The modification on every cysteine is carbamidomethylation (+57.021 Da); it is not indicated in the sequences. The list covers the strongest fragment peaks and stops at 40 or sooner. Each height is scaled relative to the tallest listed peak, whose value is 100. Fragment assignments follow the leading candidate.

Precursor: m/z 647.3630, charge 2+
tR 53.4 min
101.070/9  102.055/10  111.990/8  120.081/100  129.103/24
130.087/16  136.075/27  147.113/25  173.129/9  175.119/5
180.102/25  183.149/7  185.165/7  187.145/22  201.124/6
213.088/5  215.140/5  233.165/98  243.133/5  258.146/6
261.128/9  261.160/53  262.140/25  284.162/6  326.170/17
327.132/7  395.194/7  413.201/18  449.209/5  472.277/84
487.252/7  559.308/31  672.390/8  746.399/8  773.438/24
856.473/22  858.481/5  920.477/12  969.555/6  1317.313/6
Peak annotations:
y1 +K: 147.113
y2 +D: 262.140
y4 +PI: 472.277
y5 +S: 559.308
y6 +L: 672.390
y7 +T: 773.438
y8 +M[Oxidation]: 920.477
b2 +IF: 261.160
y1-18: 129.103
y1-17: 130.087
y8-64: 856.473
y9-64: 969.555
a2: 233.165
LS-28 internal: 173.129
TL-28 internal: 187.145
LS internal: 201.124
TL internal: 215.140
IM[Oxidation] internal: 261.128
PID internal: 326.170
SPID internal: 413.201
M[Oxidation]TLS internal: 449.209
imm. F: 120.081
Leading candidate: IFIM[Oxidation]TLSPIDK
Conf.: 65%
Next best: IFIM[Oxidation]TLSPLDK (30%)
Observed mass: 1292.711 Da

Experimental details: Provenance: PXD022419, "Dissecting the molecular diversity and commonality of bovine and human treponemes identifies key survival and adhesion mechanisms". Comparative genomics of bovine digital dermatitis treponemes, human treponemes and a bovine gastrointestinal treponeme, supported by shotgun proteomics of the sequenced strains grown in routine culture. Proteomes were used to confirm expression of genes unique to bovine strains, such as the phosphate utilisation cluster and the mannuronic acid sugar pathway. Conditions of this sample: organism: Treponema pedis; material: cell pellet. The proteins underwent trypsin digestion. Note that the instrument was Q Exactive.